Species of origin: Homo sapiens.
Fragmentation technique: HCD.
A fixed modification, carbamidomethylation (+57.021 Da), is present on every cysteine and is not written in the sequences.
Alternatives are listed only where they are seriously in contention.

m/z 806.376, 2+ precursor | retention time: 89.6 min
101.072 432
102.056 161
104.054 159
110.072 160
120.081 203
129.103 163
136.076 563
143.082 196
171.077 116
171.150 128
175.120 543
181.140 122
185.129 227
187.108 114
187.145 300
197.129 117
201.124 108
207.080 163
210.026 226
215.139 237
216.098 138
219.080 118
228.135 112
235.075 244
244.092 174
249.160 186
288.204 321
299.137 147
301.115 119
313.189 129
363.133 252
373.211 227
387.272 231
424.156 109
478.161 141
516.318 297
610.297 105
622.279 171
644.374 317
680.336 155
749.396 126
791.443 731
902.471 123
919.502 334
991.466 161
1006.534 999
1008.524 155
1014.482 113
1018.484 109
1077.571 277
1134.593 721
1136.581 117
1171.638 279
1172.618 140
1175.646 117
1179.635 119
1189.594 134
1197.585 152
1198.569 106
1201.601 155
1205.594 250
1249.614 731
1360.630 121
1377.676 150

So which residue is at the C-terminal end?
Arginine (R)

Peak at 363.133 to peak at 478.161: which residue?
The spacing comes out at 115.028. That corresponds to aspartate (D), residue mass 115.027.

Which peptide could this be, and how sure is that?
M[Oxidation]SQDGASQFQEVIR
P(correct): 0.99

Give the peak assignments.
m/z 1006.534: y8
m/z 1249.614: y11
m/z 791.443: y6
m/z 1134.593: y10
m/z 175.120: y1
m/z 101.072: immonium Q
m/z 919.502: y7
m/z 288.204: y2
m/z 644.374: y5
m/z 516.318: y4
m/z 1077.571: y9
m/z 363.133: b3
m/z 235.075: b2
m/z 387.272: y3
m/z 120.081: immonium F
m/z 244.092: int. QD
m/z 207.080: a2
m/z 102.056: immonium E
m/z 104.054: immonium M
m/z 680.336: y12-H2O++
m/z 1377.676: y12
m/z 299.137: b3-CH4SO
m/z 478.161: b4
m/z 216.098: int. SQ
m/z 902.471: y7-NH3
m/z 301.115: int. QDG
m/z 171.077: b2-CH4SO

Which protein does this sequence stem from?
UTP--glucose-1-phosphate uridylyltransferase (UGP2, Q16851), residues 12 to 25.

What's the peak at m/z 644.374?
m/z: 644.374 | Ion: y5 | Description: the last 5 residues (QEVIR), charge 1+

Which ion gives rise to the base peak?
It is y8 at m/z 1006.534: the last 8 residues (SQFQEVIR), charge 1+.